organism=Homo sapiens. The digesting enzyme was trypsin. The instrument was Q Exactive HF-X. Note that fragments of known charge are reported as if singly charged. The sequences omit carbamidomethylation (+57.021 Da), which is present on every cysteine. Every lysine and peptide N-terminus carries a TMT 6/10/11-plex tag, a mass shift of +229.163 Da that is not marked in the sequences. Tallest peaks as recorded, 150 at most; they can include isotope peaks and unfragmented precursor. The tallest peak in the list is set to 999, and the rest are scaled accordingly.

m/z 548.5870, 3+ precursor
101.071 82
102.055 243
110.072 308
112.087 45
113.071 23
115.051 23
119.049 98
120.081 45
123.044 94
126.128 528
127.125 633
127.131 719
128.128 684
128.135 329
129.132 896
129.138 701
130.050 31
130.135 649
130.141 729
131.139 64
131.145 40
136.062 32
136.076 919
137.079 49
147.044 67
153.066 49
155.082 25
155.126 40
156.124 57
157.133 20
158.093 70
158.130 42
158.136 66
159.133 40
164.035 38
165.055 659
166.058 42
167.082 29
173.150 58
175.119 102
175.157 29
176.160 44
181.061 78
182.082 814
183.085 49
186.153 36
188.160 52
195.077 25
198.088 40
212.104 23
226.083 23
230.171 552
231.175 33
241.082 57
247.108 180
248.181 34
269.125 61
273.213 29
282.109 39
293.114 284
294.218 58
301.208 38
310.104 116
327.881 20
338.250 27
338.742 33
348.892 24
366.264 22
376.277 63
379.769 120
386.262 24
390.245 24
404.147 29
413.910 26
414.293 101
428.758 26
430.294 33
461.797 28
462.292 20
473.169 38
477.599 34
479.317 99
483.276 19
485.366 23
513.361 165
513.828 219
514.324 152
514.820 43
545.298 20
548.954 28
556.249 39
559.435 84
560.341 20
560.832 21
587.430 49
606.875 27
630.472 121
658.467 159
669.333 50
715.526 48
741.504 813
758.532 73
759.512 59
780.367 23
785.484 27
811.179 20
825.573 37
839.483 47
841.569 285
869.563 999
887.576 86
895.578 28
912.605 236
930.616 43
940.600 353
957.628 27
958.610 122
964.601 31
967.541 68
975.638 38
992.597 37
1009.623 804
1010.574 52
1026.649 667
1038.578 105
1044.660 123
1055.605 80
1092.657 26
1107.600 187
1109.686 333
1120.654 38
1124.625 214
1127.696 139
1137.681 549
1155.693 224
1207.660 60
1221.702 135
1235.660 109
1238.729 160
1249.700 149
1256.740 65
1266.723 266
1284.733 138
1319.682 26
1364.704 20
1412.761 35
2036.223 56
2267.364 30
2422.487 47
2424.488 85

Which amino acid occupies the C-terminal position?
Y = tyrosine.

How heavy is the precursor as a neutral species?
Using (m/z − 1.00728) × 3, the mass is 1642.739 Da.

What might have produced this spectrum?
{"KAT[Phospho]QAS[Phospho]QEY": "99%"}

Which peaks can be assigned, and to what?
182.082 y1, 587.430 b1, 294.218 b1++, 658.467 b2, 839.483 b3, 967.541 b4, 1038.578 b5, 293.114 y2-H2O, 741.504 b3-H3PO4, 869.563 b4-H3PO4, 940.600 b5-H3PO4, 1107.600 b6-H3PO4, 1235.660 b7-H3PO4, 1364.704 b8-H3PO4, 559.435 a1, 630.472 a2, 101.071 immonium Q, 102.055 immonium E, 136.076 immonium Y, 230.171 intact tag, 126.128 tag reporter, 127.125 tag reporter, 127.131 tag reporter, 128.128 tag reporter, 128.135 tag reporter, 129.132 tag reporter, 129.138 tag reporter, 130.135 tag reporter, 130.141 tag reporter, 131.139 tag reporter, 131.145 tag reporter, 137.079 immonium Y iso1, 183.085 y1 iso1, 231.175 intact tag iso1

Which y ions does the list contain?
y1.